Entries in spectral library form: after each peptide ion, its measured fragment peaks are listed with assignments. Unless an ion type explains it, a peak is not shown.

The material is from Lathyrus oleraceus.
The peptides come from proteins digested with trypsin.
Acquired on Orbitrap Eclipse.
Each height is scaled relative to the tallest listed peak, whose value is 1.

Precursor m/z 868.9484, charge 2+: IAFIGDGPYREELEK
1120.566 | 1.000 y9; 1292.615 | 0.850 y11; 332.198 | 0.564 b3; 776.889 | 0.496 y13 2+; 120.081 | 0.371 imm F; 812.407 | 0.346 y14 2+
560.787 | 0.254 y9 2+; 185.129 | 0.243 b2; 1405.696 | 0.232 y12; 1348.657 | 0.221 b12; 147.113 | 0.207 y1; 703.353 | 0.183 y12 2+
258.145 | 0.181 y2-H2O; 129.102 | 0.179 y1-H2O; 1235.591 | 0.178 y10; 233.165 | 0.172 int(FI-CO); 276.156 | 0.158 y2; 859.940 | 0.149 precursor-H2O 2+
1063.545 | 0.145 y8; 1461.743 | 0.139 b13; 130.086 | 0.128 y1-NH3; 157.133 | 0.126 a2; 617.333 | 0.111 b6; 433.210 | 0.107 int(FIGD)
1590.773 | 0.107 b14; 417.285 | 0.103 a4; 646.811 | 0.089 y11 2+; 389.237 | 0.085 y3; 261.161 | 0.066 int(FI); 1102.552 | 0.064 y9-H2O
674.833 | 0.054 b12 2+; 445.281 | 0.054 b4; 1218.570 | 0.050 y10-NH3; 1103.542 | 0.047 y9-NH3; 1090.567 | 0.044 b10; 1219.620 | 0.043 b11
136.075 | 0.039 imm Y; 518.282 | 0.038 y4; 243.134 | 0.038 int(EL)
Confidence: very strong

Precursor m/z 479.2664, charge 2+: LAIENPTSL
86.096 | 1.000 imm L/I; 219.134 | 0.563 y2; 157.133 | 0.386 a2; 132.102 | 0.354 y1; 185.129 | 0.281 b2; 541.298 | 0.196 b5
357.177 | 0.190 int(IEN); 417.235 | 0.184 y4; 428.214 | 0.138 int(AIEN); 201.124 | 0.125 y2-H2O; 268.129 | 0.102 int(PTS-H2O); 427.255 | 0.074 b4
298.213 | 0.074 b3; 295.141 | 0.067 int(NPT-H2O); 84.044 | 0.062 imm E-H2O; 524.272 | 0.060 b5-NH3; 399.225 | 0.058 y4-H2O; 314.172 | 0.048 int(AIE)
313.151 | 0.038 int(NPT); 102.055 | 0.033 imm E; 320.182 | 0.031 y3; 339.168 | 0.031 int(IEN-H2O); 286.140 | 0.026 int(PTS); 721.392 | 0.023 b7-H2O
Confidence: very strong

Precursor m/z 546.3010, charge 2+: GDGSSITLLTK
775.492 | 1.000 y7; 575.376 | 0.815 y5; 688.460 | 0.546 y6; 919.545 | 0.470 y9; 248.160 | 0.449 y2; 173.055 | 0.374 b2
361.244 | 0.283 y3; 145.060 | 0.281 a2; 862.525 | 0.250 y8; 537.294 | 0.202 precursor-H2O 2+; 474.329 | 0.197 y4; 379.244 | 0.177 y7-H2O 2+
147.112 | 0.174 y1; 86.096 | 0.151 imm L/I; 299.098 | 0.139 b4-H2O; 129.102 | 0.128 y1-H2O; 230.077 | 0.121 b3; 130.085 | 0.121 y1-NH3
451.271 | 0.095 y9-H2O 2+; 84.080 | 0.092 imm K-NH3; 415.255 | 0.089 int(SITL); 310.212 | 0.070 int(ITL-H2O); 386.132 | 0.068 b5-H2O; 317.109 | 0.068 b4
328.223 | 0.067 int(ITL); 757.482 | 0.066 y7-H2O; 230.150 | 0.063 y2-H2O; 901.539 | 0.058 y9-H2O; 302.170 | 0.054 int(SIT); 284.161 | 0.044 int(SIT-H2O)
Confidence: very strong